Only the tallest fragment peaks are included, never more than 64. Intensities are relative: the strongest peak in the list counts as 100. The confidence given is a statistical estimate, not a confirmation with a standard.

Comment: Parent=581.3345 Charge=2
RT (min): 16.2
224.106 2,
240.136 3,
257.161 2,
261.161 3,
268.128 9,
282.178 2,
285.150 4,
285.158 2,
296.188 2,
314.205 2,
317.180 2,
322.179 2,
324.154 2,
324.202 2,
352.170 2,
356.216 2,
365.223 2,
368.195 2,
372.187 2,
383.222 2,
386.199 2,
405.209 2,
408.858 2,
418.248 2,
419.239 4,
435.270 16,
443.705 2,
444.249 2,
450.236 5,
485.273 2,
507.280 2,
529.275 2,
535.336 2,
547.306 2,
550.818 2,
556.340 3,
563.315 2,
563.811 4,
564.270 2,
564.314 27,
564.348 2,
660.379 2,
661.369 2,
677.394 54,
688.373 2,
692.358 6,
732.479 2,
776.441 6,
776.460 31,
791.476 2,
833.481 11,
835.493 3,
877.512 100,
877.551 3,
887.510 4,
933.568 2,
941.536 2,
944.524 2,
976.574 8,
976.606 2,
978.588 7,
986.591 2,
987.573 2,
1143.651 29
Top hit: (+57.02)-QVTVLELFR
How sure: probable
Molecular formula: C53H88N14O15
Theoretical neutral mass: 1160.6554 Da
Error: -0.8 ppm
Matched intensity: 63%
Cleavages seen: 6 of 8
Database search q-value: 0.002
From protein: Solute carrier family 2, facilitated glucose transporter member 3 (Slc2a3, P32037)
Taxon: Mus musculus
Measured neutral mass: 1160.654 Da
Order taken from the database: L7-R9
Peaks accounted for: 257.16 -> a2; 261.16 -> internal-LF; 268.13 -> b2-NH3; 285.16 -> b2; 314.21 -> internal-TVL; 356.22 -> internal-LEL; 368.20 -> b3-H2O; 386.20 -> b3; 418.25 -> y3-NH3; 435.27 -> y3; 485.27 -> b4; 564.31 -> y4; 660.38 -> y5-NH3; 677.39 -> y5; 776.46 -> y6; 877.51 -> y7; 976.57 -> y8

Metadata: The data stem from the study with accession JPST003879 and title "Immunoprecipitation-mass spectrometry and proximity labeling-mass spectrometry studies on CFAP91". Source species: Mus musculus. The study asks which proteins interact with or lie close to the radial spoke 3 protein CFAP91 in mouse testis and sperm. Testis lysates from wild-type mice and from Cfap91 knockout mice rescued with a CFAP91-BioID2-3xFLAG transgene were immunoprecipitated with anti-FLAG. Sperm from the same genotypes were biotin-labelled and streptavidin pull-downs were analysed by LC-MS/MS. Conditions of this sample: method: nanoLC-MS/MS, timsTOF Pro. Proteins were proteolysed with trypsin.